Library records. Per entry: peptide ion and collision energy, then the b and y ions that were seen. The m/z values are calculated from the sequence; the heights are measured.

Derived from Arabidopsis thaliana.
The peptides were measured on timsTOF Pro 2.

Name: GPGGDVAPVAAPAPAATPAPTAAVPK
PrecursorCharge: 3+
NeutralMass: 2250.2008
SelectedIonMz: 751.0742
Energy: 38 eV
Mz: [554.26, 586.36, 651.31, 683.41, 750.38, 821.42, 851.50, 892.45, 989.51, 1060.54, 1191.67]
i: [41, 100, 54, 62, 30, 74, 92, 52, 26, 62, 82]
annotation: ["b7", "y6", "b8", "y7", "b9", "b10", "y9", "b11", "b12", "b13", "y13"]

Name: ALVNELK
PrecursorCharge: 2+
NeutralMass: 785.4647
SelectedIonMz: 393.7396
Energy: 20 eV
Mz: [260.20, 284.20, 389.24, 503.28, 602.35, 715.43]
i: [37, 24, 55, 38, 100, 27]
annotation: ["y2", "b3", "y3", "y4", "y5", "y6"]

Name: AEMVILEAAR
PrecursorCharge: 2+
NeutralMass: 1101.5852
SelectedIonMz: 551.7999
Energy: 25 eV
Mz: [332.13, 431.20, 559.32, 672.40, 771.47, 857.44, 902.51]
i: [69, 36, 100, 61, 45, 30, 27]
annotation: ["b3", "b4", "y5", "y6", "y7", "b8", "y8"]

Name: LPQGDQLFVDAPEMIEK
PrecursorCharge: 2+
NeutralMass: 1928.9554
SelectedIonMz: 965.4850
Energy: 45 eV
Mz: [339.20, 396.22, 511.25, 639.31, 746.38, 752.39, 817.41, 899.46, 932.44, 998.53, 1031.51, 1113.56, 1178.58, 1184.59]
i: [65, 84, 100, 78, 94, 93, 47, 36, 56, 47, 56, 97, 36, 44]
annotation: ["b3", "b4", "b5", "b6", "y6", "b7", "y7", "b8", "y8", "b9", "y9", "b10", "y10", "b11"]

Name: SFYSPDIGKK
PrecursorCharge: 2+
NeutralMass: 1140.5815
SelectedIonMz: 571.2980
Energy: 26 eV
Mz: [445.31, 560.34, 657.39, 744.43, 907.49]
i: [58, 95, 100, 97, 56]
annotation: ["y4", "y5", "y6", "y7", "y8"]

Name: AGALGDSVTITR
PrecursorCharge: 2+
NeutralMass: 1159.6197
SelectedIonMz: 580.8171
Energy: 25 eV
Mz: [276.17, 313.19, 389.25, 485.24, 490.30, 572.27, 589.37, 671.34, 676.40, 772.38, 791.43, 848.45, 961.53, 1032.57]
i: [45, 40, 30, 13, 49, 32, 45, 20, 34, 23, 31, 100, 9, 47]
annotation: ["y2", "b4", "y3", "b6", "y4", "b7", "y5", "b8", "y6", "b9", "y7", "y8", "y9", "y10"]

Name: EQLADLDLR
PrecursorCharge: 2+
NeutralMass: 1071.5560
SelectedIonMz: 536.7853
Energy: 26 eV
Mz: [288.20, 371.19, 403.23, 516.31, 631.34, 702.38, 815.46]
i: [100, 96, 78, 59, 83, 56, 82]
annotation: ["y2", "b3", "y3", "y4", "y5", "y6", "y7"]

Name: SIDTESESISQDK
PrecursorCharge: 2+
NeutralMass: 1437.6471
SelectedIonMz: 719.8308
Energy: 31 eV
Mz: [316.15, 390.20, 477.23, 590.31, 677.35, 762.32, 806.39, 893.42, 1022.46, 1123.51, 1238.54]
i: [86, 60, 52, 67, 79, 65, 56, 100, 78, 59, 49]
annotation: ["b3", "y3", "y4", "y5", "y6", "b7", "y7", "y8", "y9", "y10", "y11"]

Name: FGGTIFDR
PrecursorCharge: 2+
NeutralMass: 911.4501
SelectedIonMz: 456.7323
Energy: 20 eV
Mz: [437.21, 476.25, 550.30, 651.35, 708.37, 765.39]
i: [100, 53, 41, 69, 50, 79]
annotation: ["y3", "b5", "y4", "y5", "y6", "y7"]